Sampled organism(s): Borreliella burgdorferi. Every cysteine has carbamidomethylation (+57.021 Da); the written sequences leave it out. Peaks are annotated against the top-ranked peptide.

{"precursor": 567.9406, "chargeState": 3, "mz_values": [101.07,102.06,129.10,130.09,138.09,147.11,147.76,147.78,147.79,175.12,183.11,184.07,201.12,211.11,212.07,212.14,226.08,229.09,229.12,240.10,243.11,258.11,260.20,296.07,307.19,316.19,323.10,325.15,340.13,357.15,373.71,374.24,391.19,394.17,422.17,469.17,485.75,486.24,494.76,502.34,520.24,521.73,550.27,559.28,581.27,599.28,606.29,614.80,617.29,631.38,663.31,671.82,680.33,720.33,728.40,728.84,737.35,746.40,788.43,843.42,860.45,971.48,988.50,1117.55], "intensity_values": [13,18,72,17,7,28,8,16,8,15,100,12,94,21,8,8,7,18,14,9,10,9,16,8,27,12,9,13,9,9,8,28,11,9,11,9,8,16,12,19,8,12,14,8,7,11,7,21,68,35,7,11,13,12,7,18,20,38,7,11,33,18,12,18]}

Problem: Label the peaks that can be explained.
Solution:
y1 +K 147.11
y2 +L 260.20
y3 +N 374.24
y4 +K 502.34
y5 +E 631.38
y5²⁺ 316.19
y6 +N(+0.98) 746.40
y6²⁺ 373.71
y7 +N 860.45
y8 +Q 988.50
y8²⁺ 494.76
y9 +E 1117.55
y9²⁺ 559.28
y11²⁺ +NQ 680.33
y12²⁺ +N 737.35
b2 +EV 229.12
y1-H2O 129.10
y1-NH3 130.09
y5-H2O²⁺ 307.19
y6-H2O 728.40
y7-NH3 843.42
y8-NH3 971.48
y8-H2O²⁺ 485.75
y8-NH3²⁺ 486.24
y9-H2O²⁺ 550.27
y10-NH3²⁺ 614.80
y11-NH3²⁺ 671.82
y12-NH3²⁺ 728.84
b2-H2O 211.11
b3-H2O 325.15
a1 102.06
a2 201.12
internal NN 229.09
internal QE-H2O 240.10
internal NQ 243.11
internal QE 258.11
internal NNQ 357.15
imm Q 101.07

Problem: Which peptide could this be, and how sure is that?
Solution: EVNNQEQNN(+0.98)EKNLK - near certain

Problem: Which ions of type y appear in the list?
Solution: y1, y2, y3, y4, y5, y6, y7, y8, y9, y11 and y12.

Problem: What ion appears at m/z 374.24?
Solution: Ion: y3. m/z: 374.24. Corresponds to the last 3 residues (NLK), charge 1+.